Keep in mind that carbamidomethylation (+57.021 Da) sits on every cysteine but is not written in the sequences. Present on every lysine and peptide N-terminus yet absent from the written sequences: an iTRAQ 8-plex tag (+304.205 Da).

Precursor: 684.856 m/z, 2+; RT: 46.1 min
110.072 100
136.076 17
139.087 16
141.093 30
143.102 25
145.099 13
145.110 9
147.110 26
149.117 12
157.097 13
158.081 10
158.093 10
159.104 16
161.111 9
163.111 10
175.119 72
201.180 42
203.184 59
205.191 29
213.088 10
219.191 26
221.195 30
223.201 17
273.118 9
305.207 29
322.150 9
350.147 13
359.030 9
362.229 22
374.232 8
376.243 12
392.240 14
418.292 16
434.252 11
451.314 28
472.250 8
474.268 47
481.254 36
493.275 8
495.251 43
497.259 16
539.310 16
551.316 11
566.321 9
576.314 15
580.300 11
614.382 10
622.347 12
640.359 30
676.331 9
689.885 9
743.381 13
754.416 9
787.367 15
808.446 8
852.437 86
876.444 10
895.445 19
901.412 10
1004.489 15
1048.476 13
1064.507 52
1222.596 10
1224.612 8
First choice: GMSISDLADR (confidence 0.99)
PTMs: only the fixed ones
Molecular formula: C49[13C]7H97N16[15N]O20S
Backbone bonds with an ion: 6 of 9
Observed mass: 1367.697 Da
Stretches of unproven order: S5-D6, L7-D9
Peak labels: y1 at 175.119, y4 at 474.268, y6 at 676.331, y8 at 876.444, b1 at 362.229, b2 at 493.275, b3 at 580.300, b6 at 895.445, y1-NH3 at 158.093, y2-NH3 at 273.118

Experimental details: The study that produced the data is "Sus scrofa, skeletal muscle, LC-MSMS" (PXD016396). The analysed material came from Sus scrofa domesticus. Recorded for this sample: run type: fraction series; strain: Duroc x Landrace x Large White crossbred; material: longissimus dorsi skeletal muscle; multiplexed diets: control (1.31% lysine), lysine deficiency (0.83% lysine), lysine rescue, pooled reference; fraction: 12. Enzyme: trypsin. These are HCD spectra acquired on Orbitrap Fusion.